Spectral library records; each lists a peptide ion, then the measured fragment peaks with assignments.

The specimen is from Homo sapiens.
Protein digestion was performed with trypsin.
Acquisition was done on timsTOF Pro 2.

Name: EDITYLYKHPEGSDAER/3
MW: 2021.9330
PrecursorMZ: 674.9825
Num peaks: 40
245.076 16 b2
312.181 7
358.167 13 b3
430.702 8
441.194 8 b4-H2O
564.273 9
594.281 10
605.257 7
672.347 9
673.268 18
782.865 25 y13^2+
783.377 7
788.385 8
805.397 6
807.421 9
833.896 9
860.370 41 y8
897.530 8
920.421 38
971.462 8
991.465 31
997.427 29 y9
1106.535 12
1125.548 16 y10
1145.566 11 b9-H2O
1194.436 9
1288.594 17 y11
1335.968 12
1348.356 10
1401.670 45 y12
1535.753 8
1665.781 58 y14
1667.823 13
1695.762 10
1778.851 15 y15
1893.900 15 y16
2004.928 25
2022.935 100 precursor
2491.151 8
2589.206 12
Reliability: almost certain